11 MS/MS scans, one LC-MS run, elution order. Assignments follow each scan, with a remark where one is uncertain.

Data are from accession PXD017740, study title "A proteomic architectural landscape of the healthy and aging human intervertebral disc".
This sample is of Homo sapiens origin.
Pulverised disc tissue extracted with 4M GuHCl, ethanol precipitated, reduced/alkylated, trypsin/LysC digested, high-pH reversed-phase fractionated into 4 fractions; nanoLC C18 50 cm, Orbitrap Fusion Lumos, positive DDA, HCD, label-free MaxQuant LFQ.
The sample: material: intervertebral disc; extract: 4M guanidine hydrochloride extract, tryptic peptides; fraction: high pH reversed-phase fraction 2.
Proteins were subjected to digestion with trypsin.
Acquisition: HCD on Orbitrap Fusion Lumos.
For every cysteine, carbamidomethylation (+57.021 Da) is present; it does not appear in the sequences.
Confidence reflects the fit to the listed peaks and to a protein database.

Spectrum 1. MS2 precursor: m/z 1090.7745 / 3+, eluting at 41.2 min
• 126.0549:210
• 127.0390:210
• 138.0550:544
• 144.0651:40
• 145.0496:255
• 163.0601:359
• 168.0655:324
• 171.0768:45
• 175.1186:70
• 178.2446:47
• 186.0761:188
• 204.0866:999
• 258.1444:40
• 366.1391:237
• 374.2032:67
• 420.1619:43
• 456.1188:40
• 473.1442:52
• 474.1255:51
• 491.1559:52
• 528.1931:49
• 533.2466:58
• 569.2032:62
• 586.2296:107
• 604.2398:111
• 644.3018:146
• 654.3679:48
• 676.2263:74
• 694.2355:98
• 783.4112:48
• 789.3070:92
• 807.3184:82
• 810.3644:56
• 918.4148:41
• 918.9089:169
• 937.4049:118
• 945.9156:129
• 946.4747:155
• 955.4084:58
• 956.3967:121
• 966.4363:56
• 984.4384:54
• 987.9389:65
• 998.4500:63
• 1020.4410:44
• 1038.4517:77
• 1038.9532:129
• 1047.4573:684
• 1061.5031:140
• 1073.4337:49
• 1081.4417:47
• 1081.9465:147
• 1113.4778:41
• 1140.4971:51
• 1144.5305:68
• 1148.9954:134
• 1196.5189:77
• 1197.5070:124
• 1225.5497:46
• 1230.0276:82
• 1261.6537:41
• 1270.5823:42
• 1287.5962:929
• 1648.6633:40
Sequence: CN[+1378.4757]DTIPEDYETHQLR as its M+1 isotope
Confidence: 0.90
PTMs: an N-glycan of composition HexNAc2Hex6 on N2
Molecular formula: C130H205N25O70S
Explained intensity: 60%
Backbone bonds with an ion: 7 of 14
Precursor neutral mass: 3269.302 Da (M+1 peak)
Fragment ions: 204.0866 (HexNAc oxonium), 1287.5962 (y10), 1047.4573 (Y1(2+)), 138.0550 (HexNAc fragment oxonium), 168.0655 (HexNAc-2H2O oxonium), 366.1391 (HexHexNAc oxonium), 186.0761 (HexNAc-H2O oxonium), 946.4747 (y7), 644.3018 (y10(2+)), 1061.5031 (y8), 1148.9954 (Y2(2+)), 945.9156 (Y0(2+)), 604.2398 (b5), 586.2296 (b5-18), 1230.0276 (Y3(2+)), 175.1186 (y1), 473.1442 (b4-18), 491.1559 (b4), 474.1255 (b4-17), 528.1931 (Hex2HexNAc oxonium), 783.4112 (y6), 654.3679 (y5), 144.0651 (HexNAc fragment oxonium)

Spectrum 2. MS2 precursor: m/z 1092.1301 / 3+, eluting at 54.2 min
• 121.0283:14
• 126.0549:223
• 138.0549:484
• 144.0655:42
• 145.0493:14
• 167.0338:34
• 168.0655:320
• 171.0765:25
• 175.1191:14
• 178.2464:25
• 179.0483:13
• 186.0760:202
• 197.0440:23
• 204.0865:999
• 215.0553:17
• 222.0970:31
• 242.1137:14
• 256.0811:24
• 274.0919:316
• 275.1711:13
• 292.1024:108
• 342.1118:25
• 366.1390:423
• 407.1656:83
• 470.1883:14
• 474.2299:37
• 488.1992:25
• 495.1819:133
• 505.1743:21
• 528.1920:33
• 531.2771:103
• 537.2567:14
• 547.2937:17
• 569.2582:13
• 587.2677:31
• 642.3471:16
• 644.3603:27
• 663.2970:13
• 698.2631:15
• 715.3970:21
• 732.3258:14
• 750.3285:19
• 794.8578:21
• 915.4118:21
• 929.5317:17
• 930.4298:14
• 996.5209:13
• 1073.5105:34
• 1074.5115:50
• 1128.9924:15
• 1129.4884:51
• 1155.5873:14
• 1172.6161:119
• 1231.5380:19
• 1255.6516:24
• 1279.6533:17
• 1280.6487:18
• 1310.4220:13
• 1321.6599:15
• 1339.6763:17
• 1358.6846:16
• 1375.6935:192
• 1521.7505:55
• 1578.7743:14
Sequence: N[+2100.7615]ETLALPAESK as its M+1 isotope
Confidence: 0.90
PTMs: an N-glycan of composition HexNAc5Hex4Fuc1NeuAc1 on N1
Molecular formula: C131H217N19O76
Explained intensity: 72%
Backbone bonds with an ion: 4 of 10
Precursor neutral mass: 3273.368 Da (M+1 peak)
Fragment ions: 204.0865 (HexNAc oxonium), 138.0549 (HexNAc fragment oxonium), 366.1390 (HexHexNAc oxonium), 168.0655 (HexNAc-2H2O oxonium), 274.0919 (NeuAc-H2O oxonium), 186.0760 (HexNAc-H2O oxonium), 1375.6935 (Y1), 1172.6161 (Y0), 292.1024 (NeuAc oxonium), 531.2771 (y5), 1521.7505 (Y1+Fuc), 144.0655 (HexNAc fragment oxonium), 528.1920 (Hex2HexNAc oxonium), 644.3603 (y6), 715.3970 (y7), 929.5317 (y9), 642.3471 (b6), 1578.7743 (Y2)

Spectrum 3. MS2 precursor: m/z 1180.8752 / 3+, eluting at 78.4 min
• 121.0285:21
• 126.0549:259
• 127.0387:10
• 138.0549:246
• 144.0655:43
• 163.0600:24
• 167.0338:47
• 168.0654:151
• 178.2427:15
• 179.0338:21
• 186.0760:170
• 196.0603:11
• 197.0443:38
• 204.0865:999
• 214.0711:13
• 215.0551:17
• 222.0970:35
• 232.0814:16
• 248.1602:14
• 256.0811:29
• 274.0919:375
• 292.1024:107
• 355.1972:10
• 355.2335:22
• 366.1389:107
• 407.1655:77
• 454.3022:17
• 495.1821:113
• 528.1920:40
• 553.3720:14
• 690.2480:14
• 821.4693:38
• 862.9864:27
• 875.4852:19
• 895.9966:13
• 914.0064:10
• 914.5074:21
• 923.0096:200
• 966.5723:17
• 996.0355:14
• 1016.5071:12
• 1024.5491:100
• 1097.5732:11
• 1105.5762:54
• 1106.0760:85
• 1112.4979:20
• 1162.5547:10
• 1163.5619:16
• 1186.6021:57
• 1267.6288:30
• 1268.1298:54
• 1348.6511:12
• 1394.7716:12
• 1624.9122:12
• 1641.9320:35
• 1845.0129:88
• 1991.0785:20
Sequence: LLQVVYLHSNN[+1897.6821]ITK as its M+1 isotope
Confidence: 0.90
PTMs: an N-glycan of composition HexNAc4Hex4Fuc1NeuAc1 on N11
Molecular formula: C148H243N25O73
Explained intensity: 77%
Backbone bonds with an ion: 5 of 13
Precursor neutral mass: 3539.604 Da (M+1 peak)
Fragment ions: 204.0865 (HexNAc oxonium), 274.0919 (NeuAc-H2O oxonium), 138.0549 (HexNAc fragment oxonium), 923.0096 (Y1(2+)), 186.0760 (HexNAc-H2O oxonium), 168.0654 (HexNAc-2H2O oxonium), 292.1024 (NeuAc oxonium), 366.1389 (HexHexNAc oxonium), 1024.5491 (Y2(2+)), 1845.0129 (Y1), 1106.0760 (Y3(2+) M+1), 1186.6021 (Y4(2+)), 1105.5762 (Y3(2+)), 1268.1298 (Y5(2+) M+1), 144.0655 (HexNAc fragment oxonium), 528.1920 (Hex2HexNAc oxonium), 821.4693 (Y0(2+)), 1641.9320 (Y0), 1267.6288 (Y5(2+)), 355.2335 (b3), 1991.0785 (Y1+Fuc), 966.5723 (b8), 454.3022 (b4), 553.3720 (b5), 996.0355 (Y1+Fuc(2+)), 248.1602 (y2), 1394.7716 (b12), 1097.5732 (Y2+Fuc(2+))

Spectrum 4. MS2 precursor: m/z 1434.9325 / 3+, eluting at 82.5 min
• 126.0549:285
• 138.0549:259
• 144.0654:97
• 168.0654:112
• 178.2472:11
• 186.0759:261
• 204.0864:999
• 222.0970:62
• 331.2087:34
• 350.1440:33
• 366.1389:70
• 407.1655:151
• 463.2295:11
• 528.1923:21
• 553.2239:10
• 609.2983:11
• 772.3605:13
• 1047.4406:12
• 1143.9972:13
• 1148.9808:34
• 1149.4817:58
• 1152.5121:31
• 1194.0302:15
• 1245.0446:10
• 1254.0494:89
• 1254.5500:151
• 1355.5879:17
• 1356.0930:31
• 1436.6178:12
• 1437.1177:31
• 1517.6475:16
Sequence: LPHDCFQNATNSFYYDVGR with an N-glycan of about 1997 Da, composition not settled, taking the precursor as the M+2 isotope peak
Confidence: 0.90
Precursor neutral mass: 4301.776 Da
Fragment ions: 204.0864 (HexNAc oxonium), 186.0759 (HexNAc-H2O oxonium), 138.0549 (HexNAc fragment oxonium), 1254.5500 (Y1(2+) M+1), 168.0654 (HexNAc-2H2O oxonium), 144.0654 (HexNAc fragment oxonium), 1254.0494 (Y1(2+)), 366.1389 (HexHexNAc oxonium), 331.2087 (y3), 350.1440 (int(PHD)), 1437.1177 (Y3(2+) M+1), 1152.5121 (Y0(2+)), 1356.0930 (Y2(2+) M+1), 528.1923 (Hex2HexNAc oxonium), 1355.5879 (Y2(2+)), 772.3605 (y6), 1436.6178 (Y3(2+)), 1047.4406 (y17(2+)), 463.2295 (b4), 609.2983 (y5)

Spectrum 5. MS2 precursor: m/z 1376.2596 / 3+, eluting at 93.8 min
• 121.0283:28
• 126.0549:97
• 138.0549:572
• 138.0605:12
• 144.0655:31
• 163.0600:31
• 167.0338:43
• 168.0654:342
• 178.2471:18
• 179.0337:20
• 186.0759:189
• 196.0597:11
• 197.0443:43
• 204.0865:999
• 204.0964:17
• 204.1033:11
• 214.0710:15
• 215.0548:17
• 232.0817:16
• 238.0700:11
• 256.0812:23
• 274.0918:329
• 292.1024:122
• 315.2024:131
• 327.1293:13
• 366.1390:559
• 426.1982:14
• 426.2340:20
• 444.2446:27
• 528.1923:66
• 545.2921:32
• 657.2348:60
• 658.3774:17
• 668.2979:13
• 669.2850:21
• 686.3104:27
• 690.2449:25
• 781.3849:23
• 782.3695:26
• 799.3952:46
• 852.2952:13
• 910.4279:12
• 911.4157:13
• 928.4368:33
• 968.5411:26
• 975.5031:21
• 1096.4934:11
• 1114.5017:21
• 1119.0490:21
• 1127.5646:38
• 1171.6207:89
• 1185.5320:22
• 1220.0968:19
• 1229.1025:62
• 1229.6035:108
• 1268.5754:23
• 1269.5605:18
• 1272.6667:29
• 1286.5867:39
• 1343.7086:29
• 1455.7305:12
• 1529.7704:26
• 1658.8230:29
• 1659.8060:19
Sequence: ADGTVNQIEGEATPVN[+1872.6505]LTEPAK
Confidence: 0.90
PTMs: an N-glycan of composition HexNAc3Hex6NeuAc1 on N16
Molecular formula: C166H272N30O90
Explained intensity: 85%
Backbone bonds with an ion: 10 of 21
Precursor neutral mass: 4125.757 Da
Fragment ions: 204.0865 (HexNAc oxonium), 138.0549 (HexNAc fragment oxonium), 366.1390 (HexHexNAc oxonium), 168.0654 (HexNAc-2H2O oxonium), 274.0918 (NeuAc-H2O oxonium), 186.0759 (HexNAc-H2O oxonium), 315.2024 (y3), 292.1024 (NeuAc oxonium), 1229.6035 (Y1(2+) M+1), 528.1923 (Hex2HexNAc oxonium), 1229.1025 (Y1(2+)), 657.2348 (HexHexNAcNeuAc oxonium), 799.3952 (b8), 1286.5867 (b13), 1127.5646 (Y0(2+)), 928.4368 (b9), 545.2921 (y5), 144.0655 (HexNAc fragment oxonium), 686.3104 (b7), 444.2446 (y4), 968.5411 (y9), 782.3695 (b8-17), 1268.5754 (b13-18), 781.3849 (b8-18), 1185.5320 (b12), 1114.5017 (b11), 669.2850 (b7-17), 426.2340 (y4-18), 1269.5605 (b13-17), 658.3774 (y6), 426.1982 (b5-18), 668.2979 (b7-18), 911.4157 (b9-17), 327.1293 (b4-18), 1455.7305 (y14), 910.4279 (b9-18), 1096.4934 (b11-18)

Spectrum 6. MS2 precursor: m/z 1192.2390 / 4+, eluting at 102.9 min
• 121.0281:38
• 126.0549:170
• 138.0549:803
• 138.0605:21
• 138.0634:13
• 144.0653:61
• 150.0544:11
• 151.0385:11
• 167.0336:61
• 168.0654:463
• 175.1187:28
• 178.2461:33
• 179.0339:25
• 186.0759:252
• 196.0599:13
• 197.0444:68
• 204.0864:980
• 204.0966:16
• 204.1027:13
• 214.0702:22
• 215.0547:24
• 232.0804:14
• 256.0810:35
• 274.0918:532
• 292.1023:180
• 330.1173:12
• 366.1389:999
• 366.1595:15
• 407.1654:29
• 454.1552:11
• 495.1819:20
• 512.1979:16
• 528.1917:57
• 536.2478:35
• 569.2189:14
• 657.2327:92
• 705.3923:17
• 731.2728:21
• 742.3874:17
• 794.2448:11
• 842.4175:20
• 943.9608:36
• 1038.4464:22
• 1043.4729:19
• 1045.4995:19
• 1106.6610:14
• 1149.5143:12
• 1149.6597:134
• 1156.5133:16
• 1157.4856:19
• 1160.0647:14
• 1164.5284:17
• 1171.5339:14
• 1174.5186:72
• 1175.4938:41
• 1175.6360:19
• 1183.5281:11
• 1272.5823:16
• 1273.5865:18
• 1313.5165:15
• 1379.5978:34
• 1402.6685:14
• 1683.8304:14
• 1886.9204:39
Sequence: LAN[+3081.0947]LTQGEDQYYLR as its M+1 isotope
Confidence: 0.90
PTMs: an N-glycan of composition HexNAc6Hex7Fuc1NeuAc2 on N3
Molecular formula: C192H306N28O110
Explained intensity: 80%
Backbone bonds with an ion: 5 of 13
Precursor neutral mass: 4764.927 Da (M+1 peak)
Fragment ions: 366.1389 (HexHexNAc oxonium), 204.0864 (HexNAc oxonium), 138.0549 (HexNAc fragment oxonium), 274.0918 (NeuAc-H2O oxonium), 168.0654 (HexNAc-2H2O oxonium), 186.0759 (HexNAc-H2O oxonium), 292.1023 (NeuAc oxonium), 657.2327 (HexHexNAcNeuAc oxonium), 144.0653 (HexNAc fragment oxonium), 528.1917 (Hex2HexNAc oxonium), 1886.9204 (Y1), 943.9608 (Y1(2+)), 1379.5978 (b12-17), 175.1187 (y1), 842.4175 (Y0(2+)), 1045.4995 (Y2(2+)), 1043.4729 (y8), 1273.5865 (y10 M+1), 742.3874 (y5), 512.1979 (HexHexNAcFuc oxonium), 1272.5823 (y10), 1171.5339 (y9), 1683.8304 (Y0)

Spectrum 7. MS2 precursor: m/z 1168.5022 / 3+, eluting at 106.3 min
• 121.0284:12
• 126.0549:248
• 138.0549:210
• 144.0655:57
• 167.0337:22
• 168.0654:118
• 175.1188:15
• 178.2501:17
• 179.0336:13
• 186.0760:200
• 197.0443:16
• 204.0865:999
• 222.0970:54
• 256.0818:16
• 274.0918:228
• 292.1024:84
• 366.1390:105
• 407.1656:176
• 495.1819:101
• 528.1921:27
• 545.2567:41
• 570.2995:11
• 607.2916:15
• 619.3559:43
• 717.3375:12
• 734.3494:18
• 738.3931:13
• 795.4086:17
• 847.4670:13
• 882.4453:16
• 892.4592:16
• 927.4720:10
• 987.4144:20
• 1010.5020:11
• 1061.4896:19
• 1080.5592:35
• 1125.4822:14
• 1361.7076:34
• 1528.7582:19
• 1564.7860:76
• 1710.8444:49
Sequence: N[+2141.7880]ASEIEVPFVTR
Confidence: 0.90
PTMs: an N-glycan of composition HexNAc6Hex3Fuc1NeuAc1 on N1
Molecular formula: C143H231N23O77
Explained intensity: 70%
Backbone bonds with an ion: 3 of 11
Precursor neutral mass: 3502.485 Da
Fragment ions: 204.0865 (HexNAc oxonium), 274.0918 (NeuAc-H2O oxonium), 138.0549 (HexNAc fragment oxonium), 186.0760 (HexNAc-H2O oxonium), 168.0654 (HexNAc-2H2O oxonium), 366.1390 (HexHexNAc oxonium), 292.1024 (NeuAc oxonium), 1564.7860 (Y1), 144.0655 (HexNAc fragment oxonium), 1710.8444 (Y1+Fuc), 619.3559 (y5), 1361.7076 (Y0), 528.1921 (Hex2HexNAc oxonium), 175.1188 (y1), 847.4670 (y7)

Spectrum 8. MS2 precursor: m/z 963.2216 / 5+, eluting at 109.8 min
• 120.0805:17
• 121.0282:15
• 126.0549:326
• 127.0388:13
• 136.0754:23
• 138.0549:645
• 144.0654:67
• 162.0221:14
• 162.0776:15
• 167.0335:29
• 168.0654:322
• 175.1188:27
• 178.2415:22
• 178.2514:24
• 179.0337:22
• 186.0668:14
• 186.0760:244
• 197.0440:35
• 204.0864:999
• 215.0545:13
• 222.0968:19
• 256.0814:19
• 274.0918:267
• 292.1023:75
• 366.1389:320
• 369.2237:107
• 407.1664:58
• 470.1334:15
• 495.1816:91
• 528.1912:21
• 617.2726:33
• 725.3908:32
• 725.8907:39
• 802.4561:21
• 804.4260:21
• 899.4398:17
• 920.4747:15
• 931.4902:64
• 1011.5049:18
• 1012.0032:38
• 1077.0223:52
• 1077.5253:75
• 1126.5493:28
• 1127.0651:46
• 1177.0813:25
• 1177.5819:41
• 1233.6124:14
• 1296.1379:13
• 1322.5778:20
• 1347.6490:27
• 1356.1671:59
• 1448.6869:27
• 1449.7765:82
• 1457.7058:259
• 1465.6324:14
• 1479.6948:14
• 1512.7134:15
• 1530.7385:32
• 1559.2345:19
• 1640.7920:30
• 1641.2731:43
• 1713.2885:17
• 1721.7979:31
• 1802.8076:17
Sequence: MN[+2100.7615]LTVMCPSIDPLHYHHLTYIR
Confidence: 0.90
PTMs: an N-glycan of composition HexNAc5Hex4Fuc1NeuAc1 on N2
Molecular formula: C202H319N39O89S3
Explained intensity: 75%
Backbone bonds with an ion: 9 of 21
Precursor neutral mass: 4811.072 Da
Fragment ions: 204.0864 (HexNAc oxonium), 138.0549 (HexNAc fragment oxonium), 168.0654 (HexNAc-2H2O oxonium), 366.1389 (HexHexNAc oxonium), 274.0918 (NeuAc-H2O oxonium), 1457.7058 (Y1(2+)), 186.0760 (HexNAc-H2O oxonium), 1449.7765 (y11), 292.1023 (NeuAc oxonium), 1077.5253 (y17(2+) M+1), 144.0654 (HexNAc fragment oxonium), 931.4902 (y15(2+)), 1356.1671 (Y0(2+)), 1077.0223 (y17(2+)), 1177.5819 (y19(2+) M+1), 725.8907 (y11(2+) M+1), 1012.0032 (y16(2+) M+1), 725.3908 (y11(2+)), 1530.7385 (Y1+Fuc(2+)), 1126.5493 (y18(2+)), 175.1188 (y1), 1177.0813 (y19(2+)), 136.0754 (immonium Y), 528.1912 (Hex2HexNAc oxonium), 802.4561 (y6), 1559.2345 (Y2(2+)), 1011.5049 (y16(2+)), 1233.6124 (y20(2+))

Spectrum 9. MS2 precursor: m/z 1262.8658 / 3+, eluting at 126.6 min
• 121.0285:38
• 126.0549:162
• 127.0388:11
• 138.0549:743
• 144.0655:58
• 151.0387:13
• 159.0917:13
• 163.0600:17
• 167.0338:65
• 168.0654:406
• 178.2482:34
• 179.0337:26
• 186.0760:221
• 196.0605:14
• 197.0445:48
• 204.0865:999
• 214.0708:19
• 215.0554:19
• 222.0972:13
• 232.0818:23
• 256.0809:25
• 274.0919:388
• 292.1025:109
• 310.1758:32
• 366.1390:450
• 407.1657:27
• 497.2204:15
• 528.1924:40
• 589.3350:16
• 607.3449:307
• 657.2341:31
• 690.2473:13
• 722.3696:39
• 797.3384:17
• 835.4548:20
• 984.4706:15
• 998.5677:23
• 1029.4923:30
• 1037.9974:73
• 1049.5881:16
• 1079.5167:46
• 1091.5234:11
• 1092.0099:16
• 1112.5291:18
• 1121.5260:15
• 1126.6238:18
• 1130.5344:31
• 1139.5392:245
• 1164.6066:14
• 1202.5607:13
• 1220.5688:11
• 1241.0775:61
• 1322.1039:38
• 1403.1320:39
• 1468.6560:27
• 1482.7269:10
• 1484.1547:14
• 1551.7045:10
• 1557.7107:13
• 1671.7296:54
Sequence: YFWYHN[+1710.5977]DTLLDPSLYK as its M+1 isotope
Confidence: 0.90
PTMs: an N-glycan of composition HexNAc3Hex5NeuAc1 on N6
Molecular formula: C166H241N25O75
Explained intensity: 83%
Backbone bonds with an ion: 8 of 15
Precursor neutral mass: 3785.576 Da (M+1 peak)
Fragment ions: 204.0865 (HexNAc oxonium), 138.0549 (HexNAc fragment oxonium), 366.1390 (HexHexNAc oxonium), 168.0654 (HexNAc-2H2O oxonium), 274.0919 (NeuAc-H2O oxonium), 607.3449 (y5), 1139.5392 (Y1(2+)), 186.0760 (HexNAc-H2O oxonium), 292.1025 (NeuAc oxonium), 1037.9974 (Y0(2+)), 1241.0775 (Y2(2+)), 144.0655 (HexNAc fragment oxonium), 528.1924 (Hex2HexNAc oxonium), 722.3696 (y6), 1403.1320 (Y4(2+)), 1322.1039 (Y3(2+)), 310.1758 (y2), 657.2341 (HexHexNAcNeuAc oxonium), 1468.6560 (b11), 835.4548 (y7), 797.3384 (b5), 589.3350 (y5-18), 1049.5881 (y9), 497.2204 (b3), 1164.6066 (y10), 1484.1547 (Y5(2+)), 159.0917 (immonium W)

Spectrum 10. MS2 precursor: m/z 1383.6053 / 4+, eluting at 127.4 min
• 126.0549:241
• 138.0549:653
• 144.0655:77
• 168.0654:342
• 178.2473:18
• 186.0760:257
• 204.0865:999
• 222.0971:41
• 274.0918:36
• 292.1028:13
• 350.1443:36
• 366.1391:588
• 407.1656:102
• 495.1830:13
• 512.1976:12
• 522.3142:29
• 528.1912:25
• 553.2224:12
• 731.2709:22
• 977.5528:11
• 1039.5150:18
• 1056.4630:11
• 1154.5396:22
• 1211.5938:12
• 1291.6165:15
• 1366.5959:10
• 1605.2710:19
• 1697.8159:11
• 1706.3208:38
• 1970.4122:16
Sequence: not identified
Precursor neutral mass: 5530.392 Da

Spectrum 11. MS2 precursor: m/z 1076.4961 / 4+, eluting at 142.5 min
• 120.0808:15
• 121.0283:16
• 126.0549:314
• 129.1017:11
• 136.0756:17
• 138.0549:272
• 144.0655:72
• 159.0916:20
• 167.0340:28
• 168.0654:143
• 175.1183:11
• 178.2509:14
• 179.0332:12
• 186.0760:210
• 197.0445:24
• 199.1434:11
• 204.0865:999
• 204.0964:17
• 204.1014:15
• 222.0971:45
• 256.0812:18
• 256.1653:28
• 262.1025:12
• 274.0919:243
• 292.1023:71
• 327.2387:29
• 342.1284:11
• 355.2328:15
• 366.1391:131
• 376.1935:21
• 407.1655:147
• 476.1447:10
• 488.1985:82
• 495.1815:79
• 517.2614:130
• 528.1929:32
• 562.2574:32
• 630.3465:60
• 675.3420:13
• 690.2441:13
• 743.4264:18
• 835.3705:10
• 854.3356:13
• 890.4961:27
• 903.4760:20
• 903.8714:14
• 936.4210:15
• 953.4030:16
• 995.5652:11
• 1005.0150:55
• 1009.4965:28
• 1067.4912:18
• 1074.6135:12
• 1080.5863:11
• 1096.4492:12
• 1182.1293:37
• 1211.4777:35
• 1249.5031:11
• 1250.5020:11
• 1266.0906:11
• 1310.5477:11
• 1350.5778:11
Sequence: VVGVPYQGNATALFILPSEGK carrying about 2143 Da of N-glycan of unsettled composition
Confidence: 0.90
Precursor neutral mass: 4301.955 Da
Fragment ions: 204.0865 (HexNAc oxonium), 138.0549 (HexNAc fragment oxonium), 186.0760 (HexNAc-H2O oxonium), 168.0654 (HexNAc-2H2O oxonium), 366.1391 (HexHexNAc oxonium), 517.2614 (y5), 144.0655 (HexNAc fragment oxonium), 630.3465 (y6), 1182.1293 (Y1(2+)), 528.1929 (Hex2HexNAc oxonium), 327.2387 (a4), 256.1653 (b3), 890.4961 (y8), 903.4760 (y17(2+)), 743.4264 (y7), 136.0756 (immonium Y), 120.0808 (immonium F), 355.2328 (b4), 1074.6135 (y10), 199.1434 (b2), 129.1017 (y1-18), 1080.5863 (Y0(2+))